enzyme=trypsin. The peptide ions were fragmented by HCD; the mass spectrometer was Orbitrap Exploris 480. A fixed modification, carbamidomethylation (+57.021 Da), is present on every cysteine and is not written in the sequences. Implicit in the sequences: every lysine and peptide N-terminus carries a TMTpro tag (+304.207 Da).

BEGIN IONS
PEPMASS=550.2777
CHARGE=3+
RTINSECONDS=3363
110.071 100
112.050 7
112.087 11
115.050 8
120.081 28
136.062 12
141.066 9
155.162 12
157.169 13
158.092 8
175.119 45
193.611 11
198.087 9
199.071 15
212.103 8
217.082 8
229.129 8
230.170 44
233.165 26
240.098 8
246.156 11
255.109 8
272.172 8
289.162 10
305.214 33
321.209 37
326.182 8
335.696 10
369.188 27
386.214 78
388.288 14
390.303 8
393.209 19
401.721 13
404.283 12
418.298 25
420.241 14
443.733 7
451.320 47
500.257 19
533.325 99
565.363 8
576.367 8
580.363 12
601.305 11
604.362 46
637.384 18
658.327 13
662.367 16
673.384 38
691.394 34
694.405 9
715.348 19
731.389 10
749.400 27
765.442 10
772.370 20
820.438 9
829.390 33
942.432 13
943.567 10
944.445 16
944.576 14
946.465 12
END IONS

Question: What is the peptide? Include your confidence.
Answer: LDASEGGGGTNPGGR (prob. 0.99)

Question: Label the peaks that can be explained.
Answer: 175.119: y1, 289.162: y3, 386.214: y4, 193.611: y4(2+), 500.257: y5, 601.305: y6, 658.327: y7, 715.348: y8, 772.370: y9, 829.390: y10, 418.298: b1, 533.325: b2, 604.362: b3, 691.394: b4, 820.438: b5, 158.092: y1-NH3, 369.188: y4-NH3, 673.384: b4-H2O, 390.303: a1, 576.367: a3, 115.050: internal GG, 199.071: internal SE-H2O, 212.103: internal NP, 217.082: internal SE, 112.087: immonium R-NH3, 305.214: cleaved tag
Apparently also in the isolation window: DIESHAENK/3 at m/z 550.97, with 451.320: y1, 565.363: y2, 662.367: b3, 694.405: y3, 749.400: b4, 765.442: y4